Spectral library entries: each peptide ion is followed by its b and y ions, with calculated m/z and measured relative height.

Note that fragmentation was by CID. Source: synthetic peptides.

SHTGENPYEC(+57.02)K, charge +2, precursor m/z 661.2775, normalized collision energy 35
1097.457	100 = y9+
996.409	85 = y8+
225.098	40 = b2+
1015.412	29 = b9+
696.302	24 = y5+
810.345	21 = y6+
626.253	18 = b6+
307.143	18 = y2+
326.146	12 = b3+
617.761	10 = y10++
512.210	10 = b5+
1175.442	8 = b10+
939.388	7 = y7+
886.369	7 = b8+
436.186	5 = y3+
599.249	3 = y4+
362.156	2 = b7++
383.167	2 = b4+
443.688	2 = b8++
508.209	1 = b9++
588.225	1 = b10++
549.232	1 = y9++
723.306	1 = b7+

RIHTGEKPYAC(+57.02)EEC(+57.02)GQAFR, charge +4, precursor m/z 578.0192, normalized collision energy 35
524.581	100 = b13+++
738.335	50 = y6+
721.846	40 = b12++
393.224	25 = y3+
481.566	25 = b12+++
657.325	25 = b11++
521.283	18 = y4+
541.791	18 = b9++
663.297	18 = b17+++
369.671	17 = y6++
867.378	14 = y7+
322.187	13 = y2+
596.931	12 = b15+++
694.363	10 = b6+
438.552	9 = b11+++
274.824	8 = b7+++
434.193	8 = y7++
866.383	8 = b14++
411.733	7 = b7++
894.893	7 = b15++
695.779	6 = y11++
407.251	5 = b3+
175.119	5 = y1+
680.628	5 = y17+++
539.238	4 = y13+++
261.145	3 = y4++
460.259	3 = b8++
996.420	3 = y8+
994.441	3 = b17++
508.299	3 = b4+
283.164	3 = b5++
347.685	2 = b6++
385.209	2 = b10+++
822.458	2 = b7+
958.923	2 = b16++
254.653	1 = b4++
601.259	1 = y15+++
808.353	1 = y13++
901.385	1 = y15++
872.875	1 = y14++
919.511	1 = b8+
270.192	1 = b2+
232.126	1 = b6+++
204.129	1 = b3++
197.116	1 = y3++
307.175	1 = b8+++
951.909	1 = y16++
1067.975	1 = b18++
582.252	1 = y14+++
189.112	1 = b5+++
578.729	1 = y9++
577.924	1 = b14+++

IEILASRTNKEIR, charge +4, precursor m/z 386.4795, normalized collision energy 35
477.276	100 = y12+++
537.804	96 = y9++
594.346	51 = y10++
396.567	39 = y10+++
243.134	30 = b2+
502.286	12 = y8++
288.203	7 = y2+
417.246	4 = y3+
175.119	3 = y1+
356.218	3 = b3+
563.833	2 = b10++
458.770	1 = y7++
442.764	1 = b8++
335.193	1 = y8+++
628.354	1 = b11++
650.888	1 = y11++
330.195	1 = y5++
273.174	1 = y4++
659.383	1 = y5+
545.341	1 = y4+
540.339	1 = b5+
209.126	1 = y3++
884.520	1 = b8+
392.240	1 = b7++
220.466	1 = y5+++
306.182	1 = y7+++
760.431	1 = y6+
499.785	1 = b9++
783.472	1 = b7+
715.410	1 = y12++
254.149	1 = y6+++
627.371	1 = b6+
144.605	1 = y2++
998.563	1 = b9+
182.452	1 = y4+++

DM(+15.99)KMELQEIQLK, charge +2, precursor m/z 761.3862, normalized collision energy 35
703.873	100 = y11++
630.355	39 = y10++
630.382	39 = y5+
1131.608	37 = y9+
1000.567	29 = y8+
871.525	16 = y7+
501.340	12 = y4+
1134.517	8 = b9+
651.248	7 = b5+
388.255	7 = y3+
631.791	6 = b10++
522.205	5 = b4+
1021.433	5 = b8+
688.333	5 = b11++
1259.703	5 = y10+
892.390	5 = b7+
1262.576	5 = b10+
1375.660	5 = b11+
260.197	4 = y2+
391.165	4 = b3+
263.070	3 = b2+
567.762	2 = b9++
511.220	1 = b8++
566.308	1 = y9++
764.332	1 = b6+
436.266	1 = y7++

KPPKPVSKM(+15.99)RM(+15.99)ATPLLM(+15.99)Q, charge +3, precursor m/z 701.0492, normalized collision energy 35
904.518	100 = b16++
978.036	77 = b17++
847.976	46 = b15++
938.496	35 = y16++
742.907	29 = b13++
617.333	29 = y5+
734.456	28 = b7+
987.023	20 = y17++
294.112	16 = y2+
647.424	12 = b6+
889.970	7 = y15++
407.196	7 = y3+
825.922	7 = y14++
684.346	6 = y11++
620.298	6 = y10++
692.384	5 = b12++
656.865	3 = b11++
226.155	3 = b2+
583.347	2 = b10++
718.380	2 = y6+
323.208	2 = b3+
451.303	2 = b4+
520.280	1 = y4+
324.216	1 = b6++
727.862	1 = y12++
862.551	1 = b8+
777.396	1 = y13++
1239.589	1 = y10+
789.417	1 = y7+
431.779	1 = b8++
1092.554	1 = y9+
505.297	1 = b9++
367.732	1 = b7++
1009.586	1 = b9+
548.355	1 = b5+
1367.684	1 = y11+
1484.808	1 = b13+
1454.716	1 = y12+